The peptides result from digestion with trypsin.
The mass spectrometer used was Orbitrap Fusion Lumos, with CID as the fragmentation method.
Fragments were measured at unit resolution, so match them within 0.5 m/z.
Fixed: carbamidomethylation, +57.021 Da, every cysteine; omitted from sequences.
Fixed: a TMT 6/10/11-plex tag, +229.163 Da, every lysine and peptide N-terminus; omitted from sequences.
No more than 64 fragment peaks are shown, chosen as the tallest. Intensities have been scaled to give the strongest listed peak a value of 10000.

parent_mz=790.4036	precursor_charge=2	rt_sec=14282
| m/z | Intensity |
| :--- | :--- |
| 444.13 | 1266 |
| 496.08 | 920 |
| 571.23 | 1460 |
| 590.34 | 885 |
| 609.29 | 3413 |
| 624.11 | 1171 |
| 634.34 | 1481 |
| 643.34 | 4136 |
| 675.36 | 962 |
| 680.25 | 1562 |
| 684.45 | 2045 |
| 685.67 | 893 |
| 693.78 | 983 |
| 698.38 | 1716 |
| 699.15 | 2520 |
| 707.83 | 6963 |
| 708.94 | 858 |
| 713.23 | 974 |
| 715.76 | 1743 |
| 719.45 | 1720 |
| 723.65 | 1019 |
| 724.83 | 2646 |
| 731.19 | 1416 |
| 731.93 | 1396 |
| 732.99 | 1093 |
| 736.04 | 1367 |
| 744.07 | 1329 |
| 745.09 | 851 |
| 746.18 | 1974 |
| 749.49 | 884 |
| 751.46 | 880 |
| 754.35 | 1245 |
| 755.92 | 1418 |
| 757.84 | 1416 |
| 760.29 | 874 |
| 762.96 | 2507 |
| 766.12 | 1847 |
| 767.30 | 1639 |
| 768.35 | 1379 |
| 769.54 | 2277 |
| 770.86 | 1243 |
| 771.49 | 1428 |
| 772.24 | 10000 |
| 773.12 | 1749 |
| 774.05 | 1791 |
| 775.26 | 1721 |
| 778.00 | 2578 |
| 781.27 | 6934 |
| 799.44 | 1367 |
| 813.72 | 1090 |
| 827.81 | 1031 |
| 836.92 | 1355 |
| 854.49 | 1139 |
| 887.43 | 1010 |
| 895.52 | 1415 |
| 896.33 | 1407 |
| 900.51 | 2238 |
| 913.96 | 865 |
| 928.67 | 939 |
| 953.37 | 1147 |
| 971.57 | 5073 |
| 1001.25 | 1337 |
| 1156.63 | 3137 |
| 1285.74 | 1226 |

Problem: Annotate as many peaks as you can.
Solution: 571.23 [b3], 609.29 [y5], 680.25 [y6], 684.45 [b4], 771.49 [a5], 799.44 [b5], 896.33 [y8], 900.51 [b6], 971.57 [b7], 1156.63 [b9], 1285.74 [b10]

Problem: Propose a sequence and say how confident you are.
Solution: LDILDTAGQEEF, probability 99%

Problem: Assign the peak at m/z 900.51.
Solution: m/z 900.51 is assigned as b6, that is, the first 6 residues (LDILDT), charge 1+.

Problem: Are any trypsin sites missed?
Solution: Count: 0.